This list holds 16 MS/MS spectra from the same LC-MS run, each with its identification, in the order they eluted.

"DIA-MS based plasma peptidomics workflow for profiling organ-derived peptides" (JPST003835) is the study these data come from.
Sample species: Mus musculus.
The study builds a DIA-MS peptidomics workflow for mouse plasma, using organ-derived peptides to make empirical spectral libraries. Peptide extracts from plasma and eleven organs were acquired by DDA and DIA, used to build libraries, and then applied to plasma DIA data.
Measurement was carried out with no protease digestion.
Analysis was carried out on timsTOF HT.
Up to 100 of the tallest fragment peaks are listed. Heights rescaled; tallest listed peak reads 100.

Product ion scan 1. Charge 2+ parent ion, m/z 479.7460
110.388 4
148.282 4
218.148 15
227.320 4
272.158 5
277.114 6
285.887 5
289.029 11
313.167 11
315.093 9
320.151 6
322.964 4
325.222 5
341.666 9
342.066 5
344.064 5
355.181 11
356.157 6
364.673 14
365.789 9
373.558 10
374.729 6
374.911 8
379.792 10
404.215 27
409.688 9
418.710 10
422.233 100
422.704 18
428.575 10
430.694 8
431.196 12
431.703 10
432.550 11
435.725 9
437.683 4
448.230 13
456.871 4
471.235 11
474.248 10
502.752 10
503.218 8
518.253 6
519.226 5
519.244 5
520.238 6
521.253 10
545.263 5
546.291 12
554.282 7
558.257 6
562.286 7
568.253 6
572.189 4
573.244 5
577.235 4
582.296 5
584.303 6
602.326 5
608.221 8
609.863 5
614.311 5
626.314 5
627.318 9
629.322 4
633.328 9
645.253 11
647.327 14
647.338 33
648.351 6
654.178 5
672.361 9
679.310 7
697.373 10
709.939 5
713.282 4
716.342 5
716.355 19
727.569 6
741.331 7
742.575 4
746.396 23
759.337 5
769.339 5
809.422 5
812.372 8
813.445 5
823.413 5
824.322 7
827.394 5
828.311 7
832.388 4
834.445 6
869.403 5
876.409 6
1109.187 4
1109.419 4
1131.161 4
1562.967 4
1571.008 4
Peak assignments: {"y2": 218.148, "y4": 404.215, "y5": 519.244, "y6": 647.338, "y7": 746.396, "y8++": 422.233, "b7": 741.331, "b8": 812.372, "y6-H2O": 629.322, "precursor-NH3++": 471.235, "int PVK": 325.222, "int PVKDGE": 626.314}
Leading candidate: DPVKDGEAK
Reliability: 0.99

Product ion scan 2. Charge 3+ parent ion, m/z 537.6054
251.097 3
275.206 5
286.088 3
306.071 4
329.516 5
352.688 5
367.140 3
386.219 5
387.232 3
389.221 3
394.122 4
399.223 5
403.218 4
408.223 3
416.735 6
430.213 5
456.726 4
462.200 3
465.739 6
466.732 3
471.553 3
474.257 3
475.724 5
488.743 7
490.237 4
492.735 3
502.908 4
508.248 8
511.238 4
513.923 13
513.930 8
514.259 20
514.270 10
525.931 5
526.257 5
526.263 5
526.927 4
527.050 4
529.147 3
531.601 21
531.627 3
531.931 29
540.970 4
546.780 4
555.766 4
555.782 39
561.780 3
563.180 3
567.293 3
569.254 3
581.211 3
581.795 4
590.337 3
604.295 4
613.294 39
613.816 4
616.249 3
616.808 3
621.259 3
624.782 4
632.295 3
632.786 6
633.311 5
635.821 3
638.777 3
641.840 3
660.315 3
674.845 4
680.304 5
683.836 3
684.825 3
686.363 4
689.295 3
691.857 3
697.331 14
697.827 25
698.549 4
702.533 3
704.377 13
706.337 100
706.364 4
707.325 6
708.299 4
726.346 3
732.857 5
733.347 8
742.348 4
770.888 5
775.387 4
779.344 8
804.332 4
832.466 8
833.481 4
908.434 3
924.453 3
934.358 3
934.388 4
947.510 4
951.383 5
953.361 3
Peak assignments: {"y2": 275.206, "y4": 590.337, "y5": 704.377, "y5++": 352.688, "y6": 832.466, "y6++": 416.735, "y7": 947.510, "y7++": 474.257, "y8++": 555.782, "y9++": 613.294, "y10++": 706.337, "y11+++": 513.923, "b3": 386.219, "b6": 779.344, "b8++": 511.238, "b11++": 732.857, "y5-H2O": 686.363, "y6-NH3++": 408.223, "y7-NH3++": 465.739, "y8-H2O++": 546.780, "y9-H2O++": 604.295, "y10-H2O++": 697.331, "y10-NH3++": 697.827, "precursor-H2O+++": 531.601, "precursor-NH3+++": 531.931, "int DYD": 394.122, "y11+++ isotope": 514.259}
Leading candidate: AKWDYDKNEWKK
Reliability: 0.99

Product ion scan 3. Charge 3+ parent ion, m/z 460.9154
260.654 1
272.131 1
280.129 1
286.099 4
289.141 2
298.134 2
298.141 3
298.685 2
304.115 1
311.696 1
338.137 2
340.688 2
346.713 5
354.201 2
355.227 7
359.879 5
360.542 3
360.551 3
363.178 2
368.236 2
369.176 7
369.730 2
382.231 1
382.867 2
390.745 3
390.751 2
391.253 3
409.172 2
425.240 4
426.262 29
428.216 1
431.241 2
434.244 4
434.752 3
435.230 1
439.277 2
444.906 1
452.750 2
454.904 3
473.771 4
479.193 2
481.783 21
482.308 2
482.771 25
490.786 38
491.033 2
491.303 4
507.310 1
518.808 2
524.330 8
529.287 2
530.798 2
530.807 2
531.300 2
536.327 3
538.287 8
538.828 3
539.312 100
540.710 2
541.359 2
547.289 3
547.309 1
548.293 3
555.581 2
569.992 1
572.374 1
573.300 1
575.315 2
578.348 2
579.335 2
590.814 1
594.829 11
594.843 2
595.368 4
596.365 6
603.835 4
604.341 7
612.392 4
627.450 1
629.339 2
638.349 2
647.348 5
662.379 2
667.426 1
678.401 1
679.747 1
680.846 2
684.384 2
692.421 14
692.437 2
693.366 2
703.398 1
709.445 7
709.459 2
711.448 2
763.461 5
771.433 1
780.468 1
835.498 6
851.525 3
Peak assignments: {"y4": 541.359, "y5": 612.392, "y6": 709.445, "y6++": 355.227, "y7++": 390.745, "y8": 851.525, "y8++": 426.262, "y9++": 490.786, "y10++": 539.312, "y10+++": 359.879, "y11++": 603.835, "y12++": 647.348, "b3": 304.115, "y4-NH3": 524.330, "y5-NH3": 595.368, "y6-NH3": 692.421, "y6-NH3++": 346.713, "y7-NH3": 763.461, "y7-NH3++": 382.231, "y9-H2O++": 481.783, "y10-NH3++": 530.798, "y11-H2O++": 594.829, "y12-H2O++": 638.349, "b3-H2O": 286.099, "precursor-H2O+++": 454.904, "int PEA-H2O": 280.129, "int PEA": 298.141, "int PEAA": 369.176, "int PAPRR": 578.348, "y10-NH3++ isotope": 531.300}
Leading candidate: SSEPEAAPAPRRL
Reliability: 0.99

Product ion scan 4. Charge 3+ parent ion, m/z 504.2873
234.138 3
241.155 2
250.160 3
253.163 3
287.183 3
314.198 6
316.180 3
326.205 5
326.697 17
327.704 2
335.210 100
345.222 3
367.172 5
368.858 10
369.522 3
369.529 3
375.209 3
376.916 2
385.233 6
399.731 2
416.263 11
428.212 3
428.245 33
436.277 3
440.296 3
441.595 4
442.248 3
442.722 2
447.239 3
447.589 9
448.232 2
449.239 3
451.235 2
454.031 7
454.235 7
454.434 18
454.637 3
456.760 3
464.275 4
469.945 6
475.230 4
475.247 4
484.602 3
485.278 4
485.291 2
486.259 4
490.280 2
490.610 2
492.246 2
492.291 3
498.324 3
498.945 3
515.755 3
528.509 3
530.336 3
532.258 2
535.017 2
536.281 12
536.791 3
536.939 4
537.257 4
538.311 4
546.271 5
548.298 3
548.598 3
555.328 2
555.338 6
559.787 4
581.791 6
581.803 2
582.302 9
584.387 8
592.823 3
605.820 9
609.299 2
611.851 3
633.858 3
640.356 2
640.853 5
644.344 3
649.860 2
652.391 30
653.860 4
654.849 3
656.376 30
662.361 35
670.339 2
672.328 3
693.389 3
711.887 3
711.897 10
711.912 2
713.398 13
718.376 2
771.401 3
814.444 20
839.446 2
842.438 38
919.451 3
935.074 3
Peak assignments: {"y3": 345.222, "y4": 416.263, "y6++": 335.210, "y7++": 399.731, "y8++": 428.245, "y10++": 536.281, "b4": 440.296, "b6": 656.376, "b7": 713.398, "b8": 842.438, "b10++": 548.298, "y5-NH3": 555.338, "y6-NH3": 652.391, "y6-NH3++": 326.697, "y11-NH3++": 605.820, "y12-NH3++": 662.361, "y13-NH3++": 711.897, "a8": 814.444}
Leading candidate: AVLRTDGEPRARLG
Reliability: 0.90

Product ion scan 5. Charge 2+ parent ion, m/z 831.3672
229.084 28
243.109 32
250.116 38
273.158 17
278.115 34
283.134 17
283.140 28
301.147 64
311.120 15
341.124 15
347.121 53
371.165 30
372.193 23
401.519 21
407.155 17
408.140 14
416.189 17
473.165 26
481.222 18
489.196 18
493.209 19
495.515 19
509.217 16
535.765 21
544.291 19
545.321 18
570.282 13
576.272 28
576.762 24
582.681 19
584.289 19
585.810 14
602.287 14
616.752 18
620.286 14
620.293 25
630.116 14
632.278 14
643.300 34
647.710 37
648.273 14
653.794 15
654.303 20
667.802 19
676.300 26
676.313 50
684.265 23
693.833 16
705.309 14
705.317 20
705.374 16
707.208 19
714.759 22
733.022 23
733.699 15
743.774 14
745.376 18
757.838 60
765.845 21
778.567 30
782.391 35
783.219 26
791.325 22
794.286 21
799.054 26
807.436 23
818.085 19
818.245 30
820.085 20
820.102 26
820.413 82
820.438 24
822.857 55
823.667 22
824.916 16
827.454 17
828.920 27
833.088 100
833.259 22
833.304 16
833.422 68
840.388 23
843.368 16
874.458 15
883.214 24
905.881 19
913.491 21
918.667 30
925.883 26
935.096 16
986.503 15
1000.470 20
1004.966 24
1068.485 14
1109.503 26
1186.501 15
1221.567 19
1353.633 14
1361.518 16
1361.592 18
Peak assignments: {"y2": 311.120, "y5": 684.265, "y11": 1361.592, "b3": 301.147, "b4": 372.193, "b10": 1109.503, "b12++": 676.313, "b13++": 757.838, "y3-H2O": 407.155, "y3-NH3": 408.140, "y13-NH3++": 765.845, "b3-H2O": 283.140, "b9-NH3++": 481.222, "b12-NH3++": 667.802, "a3": 273.158, "precursor-NH3++": 822.857}
Leading candidate: NSVAYERSAMQNYE
Reliability: 0.90

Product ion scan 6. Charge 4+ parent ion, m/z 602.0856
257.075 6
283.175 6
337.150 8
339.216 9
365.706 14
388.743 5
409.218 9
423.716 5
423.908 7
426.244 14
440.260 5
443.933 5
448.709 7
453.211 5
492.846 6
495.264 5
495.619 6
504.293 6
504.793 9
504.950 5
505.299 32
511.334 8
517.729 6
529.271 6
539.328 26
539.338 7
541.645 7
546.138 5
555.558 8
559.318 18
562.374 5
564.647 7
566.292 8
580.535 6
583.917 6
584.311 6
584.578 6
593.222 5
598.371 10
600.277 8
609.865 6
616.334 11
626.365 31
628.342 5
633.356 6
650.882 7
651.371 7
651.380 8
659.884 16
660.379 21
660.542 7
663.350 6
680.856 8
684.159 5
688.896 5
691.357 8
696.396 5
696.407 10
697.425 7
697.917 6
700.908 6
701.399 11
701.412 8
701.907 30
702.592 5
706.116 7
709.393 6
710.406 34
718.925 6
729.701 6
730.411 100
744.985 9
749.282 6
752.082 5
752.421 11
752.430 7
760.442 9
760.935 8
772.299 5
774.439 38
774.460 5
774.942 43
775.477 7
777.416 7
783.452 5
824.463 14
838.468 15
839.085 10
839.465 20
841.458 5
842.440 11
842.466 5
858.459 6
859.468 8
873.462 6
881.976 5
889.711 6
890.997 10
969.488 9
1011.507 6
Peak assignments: {"y5": 505.299, "y6": 633.356, "y7": 730.411, "y7++": 365.706, "y8": 858.459, "b4": 426.244, "b5": 539.328, "b6": 626.365, "b9++": 504.293, "b12++": 659.884, "b12+++": 440.260, "b13++": 710.406, "b14++": 774.439, "b15++": 838.468, "b15+++": 559.318, "y6-NH3": 616.334, "y9-NH3": 969.488, "y16-NH3++": 881.976, "b4-NH3": 409.218, "b12-H2O++": 650.882, "b12-NH3++": 651.371, "b13-H2O++": 701.399, "a5": 511.334, "a6": 598.371, "b12-H2O++ isotope": 651.380, "b12++ isotope": 660.379, "b14++ isotope": 774.942}
Leading candidate: RTPALSPQRPLTTQQPQSGTLK
Reliability: 0.99

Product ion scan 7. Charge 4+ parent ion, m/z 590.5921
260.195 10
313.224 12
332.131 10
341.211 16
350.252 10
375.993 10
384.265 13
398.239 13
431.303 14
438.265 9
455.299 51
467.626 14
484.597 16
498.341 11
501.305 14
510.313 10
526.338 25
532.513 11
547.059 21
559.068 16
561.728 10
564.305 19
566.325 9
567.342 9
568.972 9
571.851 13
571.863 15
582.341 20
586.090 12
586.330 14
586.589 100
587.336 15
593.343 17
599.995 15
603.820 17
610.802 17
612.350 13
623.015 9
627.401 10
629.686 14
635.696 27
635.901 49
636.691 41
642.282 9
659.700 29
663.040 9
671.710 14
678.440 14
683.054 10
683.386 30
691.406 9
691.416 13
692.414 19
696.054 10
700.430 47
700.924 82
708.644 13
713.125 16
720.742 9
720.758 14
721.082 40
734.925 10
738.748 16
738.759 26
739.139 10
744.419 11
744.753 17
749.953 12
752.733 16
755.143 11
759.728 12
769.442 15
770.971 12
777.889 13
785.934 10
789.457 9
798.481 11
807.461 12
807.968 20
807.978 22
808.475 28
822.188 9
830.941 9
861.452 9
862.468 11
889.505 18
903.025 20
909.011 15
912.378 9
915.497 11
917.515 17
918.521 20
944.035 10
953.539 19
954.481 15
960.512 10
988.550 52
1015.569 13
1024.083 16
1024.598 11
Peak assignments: {"y2": 260.195, "y10++": 571.851, "y11++": 635.901, "y12++": 700.430, "y13++": 749.953, "y14++": 807.461, "y16++": 917.515, "y17+++": 635.696, "y18++": 988.550, "y19++": 1024.083, "y19+++": 683.054, "y20+++": 720.742, "y21+++": 744.419, "b3": 313.224, "b4": 384.265, "b5": 455.299, "b6": 526.338, "b9": 861.452, "b10": 960.512, "y12-H2O++": 691.416, "y14-H2O++": 798.481, "y16-NH3++": 909.011, "y17-H2O++": 944.035, "y19-NH3++": 1015.569, "b5-NH3": 438.265, "b7-NH3": 566.325, "a6": 498.341, "precursor-H2O++++": 586.090, "precursor-NH3++++": 586.330, "y21+++ isotope": 744.753, "y14++ isotope": 807.968, "y14++ 2nd isotope": 808.475}
Leading candidate: KALAAAGYDVEKNNSRIKLGLK
Reliability: 0.99

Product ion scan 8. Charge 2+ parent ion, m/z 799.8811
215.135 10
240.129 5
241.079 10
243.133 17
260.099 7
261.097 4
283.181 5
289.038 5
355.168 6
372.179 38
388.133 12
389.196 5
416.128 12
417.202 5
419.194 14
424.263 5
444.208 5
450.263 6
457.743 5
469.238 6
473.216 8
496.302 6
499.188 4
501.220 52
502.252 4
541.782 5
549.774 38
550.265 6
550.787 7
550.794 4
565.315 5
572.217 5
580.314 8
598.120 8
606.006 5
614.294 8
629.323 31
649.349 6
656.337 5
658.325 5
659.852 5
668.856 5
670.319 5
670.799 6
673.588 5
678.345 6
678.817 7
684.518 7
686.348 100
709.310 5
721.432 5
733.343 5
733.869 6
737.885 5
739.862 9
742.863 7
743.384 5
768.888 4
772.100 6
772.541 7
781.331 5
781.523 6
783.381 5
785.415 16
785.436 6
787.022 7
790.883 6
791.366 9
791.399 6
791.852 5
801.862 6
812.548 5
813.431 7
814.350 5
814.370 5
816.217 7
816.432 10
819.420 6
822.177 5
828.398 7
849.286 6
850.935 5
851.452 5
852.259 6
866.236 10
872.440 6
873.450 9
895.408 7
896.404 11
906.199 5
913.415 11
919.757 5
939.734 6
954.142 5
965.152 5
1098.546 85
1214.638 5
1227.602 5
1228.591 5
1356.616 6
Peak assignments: {"y3": 419.194, "y5": 629.323, "y6": 686.348, "y7": 785.415, "y8": 872.440, "y10": 1098.546, "y10++": 549.774, "y11": 1227.602, "y11++": 614.294, "y12": 1356.616, "y12++": 678.817, "b2": 243.133, "b3": 372.179, "b4": 501.220, "b7": 814.350, "b8": 913.415, "b6-H2O": 709.310, "b8-H2O": 895.408, "a2": 215.135, "precursor-H2O++": 790.883, "precursor-NH3++": 791.366, "int EEE": 388.133}
Leading candidate: LEEEPESVGPLRED
Reliability: 0.99

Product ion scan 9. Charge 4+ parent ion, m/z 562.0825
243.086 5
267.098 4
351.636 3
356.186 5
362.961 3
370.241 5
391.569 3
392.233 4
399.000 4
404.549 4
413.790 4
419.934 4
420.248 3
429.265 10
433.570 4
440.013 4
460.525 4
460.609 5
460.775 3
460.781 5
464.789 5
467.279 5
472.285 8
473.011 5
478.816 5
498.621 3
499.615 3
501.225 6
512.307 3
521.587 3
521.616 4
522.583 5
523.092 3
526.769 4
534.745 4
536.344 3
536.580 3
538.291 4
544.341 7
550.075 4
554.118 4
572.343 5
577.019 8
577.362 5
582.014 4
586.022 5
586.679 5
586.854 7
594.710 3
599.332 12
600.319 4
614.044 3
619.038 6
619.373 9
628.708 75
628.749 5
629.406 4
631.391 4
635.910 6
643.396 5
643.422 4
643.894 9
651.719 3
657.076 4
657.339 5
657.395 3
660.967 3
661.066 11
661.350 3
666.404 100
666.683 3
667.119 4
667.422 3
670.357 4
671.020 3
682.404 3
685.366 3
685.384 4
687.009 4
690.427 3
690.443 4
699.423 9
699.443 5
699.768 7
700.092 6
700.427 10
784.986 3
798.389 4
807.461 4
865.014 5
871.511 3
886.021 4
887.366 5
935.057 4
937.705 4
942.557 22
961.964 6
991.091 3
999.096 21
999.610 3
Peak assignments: {"b9++": 478.816, "b11++": 586.854, "b11+++": 391.569, "b12++": 643.396, "b12+++": 429.265, "b13++": 700.427, "b13+++": 467.279, "b16+++": 586.022, "b17++": 942.557, "b17+++": 628.708, "b18++": 999.096, "b18+++": 666.404, "b19+++": 699.423, "b7-NH3++": 370.241}
Leading candidate: AAKKTKKSLESINSRLQLVM
Reliability: 0.90

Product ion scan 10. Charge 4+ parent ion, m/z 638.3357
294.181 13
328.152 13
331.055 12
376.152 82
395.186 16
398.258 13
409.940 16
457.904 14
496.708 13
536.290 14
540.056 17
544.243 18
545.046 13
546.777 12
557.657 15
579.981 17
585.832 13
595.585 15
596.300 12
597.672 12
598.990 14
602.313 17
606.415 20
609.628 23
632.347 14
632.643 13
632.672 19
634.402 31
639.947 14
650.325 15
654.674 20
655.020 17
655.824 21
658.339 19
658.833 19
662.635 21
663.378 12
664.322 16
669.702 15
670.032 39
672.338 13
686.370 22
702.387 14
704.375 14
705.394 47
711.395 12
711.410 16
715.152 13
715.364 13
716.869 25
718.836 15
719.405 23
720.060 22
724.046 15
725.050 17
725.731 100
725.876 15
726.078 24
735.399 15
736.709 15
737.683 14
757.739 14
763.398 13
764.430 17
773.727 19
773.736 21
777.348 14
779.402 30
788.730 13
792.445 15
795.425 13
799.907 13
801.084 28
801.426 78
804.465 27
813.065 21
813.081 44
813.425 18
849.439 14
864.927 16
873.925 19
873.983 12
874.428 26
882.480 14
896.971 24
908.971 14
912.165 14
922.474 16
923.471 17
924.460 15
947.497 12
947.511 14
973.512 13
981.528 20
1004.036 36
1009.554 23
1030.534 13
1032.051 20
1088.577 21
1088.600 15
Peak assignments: {"y3": 376.152, "y5": 544.243, "y9": 1009.554, "y13++": 716.869, "y17++": 873.925, "y18++": 923.471, "y21+++": 736.709, "y22+++": 779.402, "y23+++": 813.081, "b6": 705.394, "b7": 804.465, "b17+++": 598.990, "b18++": 947.497, "b19++": 1004.036, "b19+++": 669.702, "b21+++": 725.731, "b23+++": 801.084, "y17-H2O++": 864.927, "b13-H2O++": 658.339, "b13-NH3++": 658.833, "int PRVIPA": 634.402, "y17++ isotope": 874.428}
Leading candidate: LTQSKFVGGAENTAHPRVIPAPEM
Reliability: 0.99

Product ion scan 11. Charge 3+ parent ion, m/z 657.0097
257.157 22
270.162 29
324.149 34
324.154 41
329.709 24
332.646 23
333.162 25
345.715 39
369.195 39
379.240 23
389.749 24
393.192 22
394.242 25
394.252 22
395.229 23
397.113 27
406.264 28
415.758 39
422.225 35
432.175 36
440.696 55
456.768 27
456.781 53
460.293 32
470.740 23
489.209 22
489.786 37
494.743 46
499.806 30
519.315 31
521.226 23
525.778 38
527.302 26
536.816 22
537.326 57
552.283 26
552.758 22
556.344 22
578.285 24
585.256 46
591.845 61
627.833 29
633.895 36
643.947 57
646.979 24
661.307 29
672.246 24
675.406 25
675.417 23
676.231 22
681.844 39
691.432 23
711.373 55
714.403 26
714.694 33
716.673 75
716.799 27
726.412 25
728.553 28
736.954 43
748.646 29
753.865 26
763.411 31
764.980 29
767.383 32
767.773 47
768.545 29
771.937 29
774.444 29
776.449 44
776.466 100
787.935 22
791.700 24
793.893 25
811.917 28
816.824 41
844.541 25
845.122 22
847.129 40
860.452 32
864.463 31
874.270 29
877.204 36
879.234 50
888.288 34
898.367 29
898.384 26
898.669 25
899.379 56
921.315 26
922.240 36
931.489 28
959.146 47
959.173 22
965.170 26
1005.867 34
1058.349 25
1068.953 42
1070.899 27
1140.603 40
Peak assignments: {"y5": 519.315, "y7": 675.406, "y8": 776.449, "b5": 585.256, "b8": 898.384, "b6-H2O++": 332.646, "b8-H2O++": 440.696, "b9-H2O++": 489.209}
Leading candidate: [Acetyl]-SDKDPPESPVVTGVASTLK
Reliability: 0.90

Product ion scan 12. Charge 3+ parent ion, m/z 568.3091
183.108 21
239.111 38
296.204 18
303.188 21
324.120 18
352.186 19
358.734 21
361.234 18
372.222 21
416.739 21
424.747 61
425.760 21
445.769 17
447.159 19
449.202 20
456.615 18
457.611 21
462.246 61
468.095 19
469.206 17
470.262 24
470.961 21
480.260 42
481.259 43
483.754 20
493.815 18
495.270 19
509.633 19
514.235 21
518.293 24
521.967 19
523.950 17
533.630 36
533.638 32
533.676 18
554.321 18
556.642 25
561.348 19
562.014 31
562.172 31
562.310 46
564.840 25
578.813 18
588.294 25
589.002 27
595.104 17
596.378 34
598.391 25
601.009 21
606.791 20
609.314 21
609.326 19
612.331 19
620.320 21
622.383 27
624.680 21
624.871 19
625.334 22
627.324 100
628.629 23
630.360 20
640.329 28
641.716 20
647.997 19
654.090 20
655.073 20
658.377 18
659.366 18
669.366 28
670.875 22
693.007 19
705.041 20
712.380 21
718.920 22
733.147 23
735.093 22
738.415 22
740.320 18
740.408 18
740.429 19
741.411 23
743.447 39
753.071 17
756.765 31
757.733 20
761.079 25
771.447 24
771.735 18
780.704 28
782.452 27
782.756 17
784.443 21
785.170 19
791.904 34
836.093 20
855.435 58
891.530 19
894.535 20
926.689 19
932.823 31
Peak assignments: {"y5": 622.383, "y7++": 424.747, "y10++": 612.331, "b2": 239.111, "b5": 480.260, "b6": 627.324, "b7": 740.408, "b8": 855.435, "b12++": 669.366, "y5-NH3++": 303.188, "b5-H2O": 462.246, "b6-H2O": 609.314, "precursor-H2O+++": 562.310, "int PEKKL": 596.378, "int PEKKLF": 743.447}
Leading candidate: HTIAGFLDPEKKLFS
Reliability: 0.99

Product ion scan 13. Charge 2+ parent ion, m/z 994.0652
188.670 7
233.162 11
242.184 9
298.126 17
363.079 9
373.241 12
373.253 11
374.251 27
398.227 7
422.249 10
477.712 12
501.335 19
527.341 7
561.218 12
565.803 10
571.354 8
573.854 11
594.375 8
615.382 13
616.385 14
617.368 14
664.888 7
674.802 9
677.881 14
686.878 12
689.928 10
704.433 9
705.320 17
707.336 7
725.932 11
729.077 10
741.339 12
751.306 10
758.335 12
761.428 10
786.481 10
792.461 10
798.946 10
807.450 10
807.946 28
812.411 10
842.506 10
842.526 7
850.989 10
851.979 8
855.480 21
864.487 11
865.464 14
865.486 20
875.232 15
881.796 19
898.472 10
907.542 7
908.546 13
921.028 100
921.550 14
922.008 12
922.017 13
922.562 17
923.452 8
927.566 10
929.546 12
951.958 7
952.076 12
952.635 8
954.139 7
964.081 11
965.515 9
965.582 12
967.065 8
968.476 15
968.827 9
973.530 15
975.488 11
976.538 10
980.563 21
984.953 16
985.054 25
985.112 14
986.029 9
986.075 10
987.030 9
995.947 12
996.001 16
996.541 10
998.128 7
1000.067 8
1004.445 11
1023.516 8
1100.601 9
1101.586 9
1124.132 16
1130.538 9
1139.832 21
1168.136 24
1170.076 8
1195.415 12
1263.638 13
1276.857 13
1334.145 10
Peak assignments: {"y3": 373.241, "y4": 501.335, "y5": 615.382, "y7": 842.506, "y9": 1100.601, "y14++": 807.450, "b3": 374.251, "b5": 616.385, "b7": 786.481, "b12++": 686.878, "b14++": 807.946, "b15++": 864.487, "b16++": 921.028, "b12-H2O++": 677.881, "b14-H2O++": 798.946, "b15-H2O++": 855.480, "a2": 233.162, "precursor-H2O++": 985.054}
Leading candidate: IFLKNGITEENLNKLIQ
Reliability: 0.99

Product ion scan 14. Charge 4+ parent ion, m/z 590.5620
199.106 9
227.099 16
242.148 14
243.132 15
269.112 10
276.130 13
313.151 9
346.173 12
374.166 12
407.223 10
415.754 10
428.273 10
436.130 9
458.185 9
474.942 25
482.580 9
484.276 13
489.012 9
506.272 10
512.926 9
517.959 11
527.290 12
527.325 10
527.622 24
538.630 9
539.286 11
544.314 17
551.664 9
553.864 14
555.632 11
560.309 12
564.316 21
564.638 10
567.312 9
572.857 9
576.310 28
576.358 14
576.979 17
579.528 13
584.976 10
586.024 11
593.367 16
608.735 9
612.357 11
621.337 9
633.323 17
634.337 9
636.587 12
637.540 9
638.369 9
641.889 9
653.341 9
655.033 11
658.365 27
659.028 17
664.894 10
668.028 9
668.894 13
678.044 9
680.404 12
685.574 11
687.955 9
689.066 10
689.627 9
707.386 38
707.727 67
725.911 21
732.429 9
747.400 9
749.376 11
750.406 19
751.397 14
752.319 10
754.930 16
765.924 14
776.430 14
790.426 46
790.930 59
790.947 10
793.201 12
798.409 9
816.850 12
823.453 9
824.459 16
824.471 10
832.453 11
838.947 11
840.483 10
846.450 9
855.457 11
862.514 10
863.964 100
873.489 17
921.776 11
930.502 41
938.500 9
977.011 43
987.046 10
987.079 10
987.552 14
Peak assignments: {"y3": 407.223, "y5": 633.323, "b5": 576.358, "b13++": 725.911, "b13+++": 484.276, "b14++": 790.426, "b14+++": 527.290, "b15++": 863.964, "b15+++": 576.310, "b17++": 977.011, "y2-NH3": 243.132, "b15-NH3++": 855.457, "b14++ isotope": 790.930}
Leading candidate: GVYKKLTGKDVNFEFPEFQL
Reliability: 0.90

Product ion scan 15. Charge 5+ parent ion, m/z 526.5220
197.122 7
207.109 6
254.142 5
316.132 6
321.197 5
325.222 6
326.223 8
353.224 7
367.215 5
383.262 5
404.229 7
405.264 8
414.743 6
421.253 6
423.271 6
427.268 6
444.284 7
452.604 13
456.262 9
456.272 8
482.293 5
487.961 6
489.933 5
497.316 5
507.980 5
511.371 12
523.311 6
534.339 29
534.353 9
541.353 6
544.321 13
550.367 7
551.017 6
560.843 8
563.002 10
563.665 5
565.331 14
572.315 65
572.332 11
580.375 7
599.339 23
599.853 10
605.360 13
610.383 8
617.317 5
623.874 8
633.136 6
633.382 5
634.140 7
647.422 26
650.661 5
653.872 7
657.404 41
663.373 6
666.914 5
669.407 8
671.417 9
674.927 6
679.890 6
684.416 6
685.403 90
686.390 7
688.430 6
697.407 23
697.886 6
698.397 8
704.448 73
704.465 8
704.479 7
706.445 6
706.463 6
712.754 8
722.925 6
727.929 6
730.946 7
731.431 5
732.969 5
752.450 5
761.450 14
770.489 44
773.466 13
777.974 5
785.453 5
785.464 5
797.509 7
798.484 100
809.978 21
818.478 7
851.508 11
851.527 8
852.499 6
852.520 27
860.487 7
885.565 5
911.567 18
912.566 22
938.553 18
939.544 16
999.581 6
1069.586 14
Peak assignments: {"y3": 421.253, "y4": 534.339, "y5": 647.422, "y6": 704.448, "y7": 851.508, "y8": 938.553, "y9": 1069.586, "y10++": 599.339, "y12++": 697.407, "y13++": 761.450, "y13+++": 507.980, "y14++": 809.978, "b13++": 666.914, "y3-NH3": 404.229, "y13-H2O++": 752.450, "b10-NH3++": 497.316, "int KPV": 325.222, "int PVKM": 456.262, "int PKPVK": 550.367}
Leading candidate: VIVTRSGAILPKPVKMSFGLLRVF
Reliability: 0.99

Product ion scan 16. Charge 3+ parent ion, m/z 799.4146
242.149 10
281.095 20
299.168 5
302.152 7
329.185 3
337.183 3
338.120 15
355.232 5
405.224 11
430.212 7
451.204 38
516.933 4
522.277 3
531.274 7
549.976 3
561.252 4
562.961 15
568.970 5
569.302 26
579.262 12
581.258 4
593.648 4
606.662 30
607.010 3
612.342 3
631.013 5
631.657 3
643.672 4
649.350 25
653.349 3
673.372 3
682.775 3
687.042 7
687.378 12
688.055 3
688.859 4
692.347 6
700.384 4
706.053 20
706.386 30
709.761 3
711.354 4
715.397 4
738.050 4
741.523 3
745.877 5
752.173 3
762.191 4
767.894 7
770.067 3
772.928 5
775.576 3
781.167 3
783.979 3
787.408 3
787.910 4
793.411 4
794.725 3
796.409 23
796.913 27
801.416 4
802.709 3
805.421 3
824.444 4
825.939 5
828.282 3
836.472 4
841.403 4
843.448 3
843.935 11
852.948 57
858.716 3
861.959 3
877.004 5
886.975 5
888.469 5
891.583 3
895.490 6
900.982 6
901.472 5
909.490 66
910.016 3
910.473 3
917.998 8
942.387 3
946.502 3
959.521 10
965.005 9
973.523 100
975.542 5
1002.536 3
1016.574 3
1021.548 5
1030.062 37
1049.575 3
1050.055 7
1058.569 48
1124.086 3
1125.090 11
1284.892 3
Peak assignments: {"y2": 281.095, "y3": 338.120, "y4": 451.204, "y5": 579.262, "y6": 692.347, "y7": 805.421, "b4": 405.224, "b12++": 653.349, "b13++": 688.859, "b14++": 745.877, "b15++": 796.409, "b16++": 852.948, "b17++": 909.490, "b18++": 973.523, "b19++": 1030.062, "b20++": 1058.569, "b21++": 1124.086, "y8-H2O": 888.469, "b15-H2O++": 787.408, "b16-H2O++": 843.935, "b17-NH3++": 900.982, "b18-NH3++": 965.005, "b19-NH3++": 1021.548, "b20-H2O++": 1049.575, "b20-NH3++": 1050.055, "precursor-H2O+++": 793.411, "int LQ": 242.149, "int LGM": 302.152, "int LLQ": 355.232, "int QLGM": 430.212, "int PHPNVK": 673.372, "b15-H2O++ isotope": 787.910, "b15++ isotope": 796.913}
Leading candidate: AVPHPNVKPMAYANTLLQLGMM
Reliability: 0.99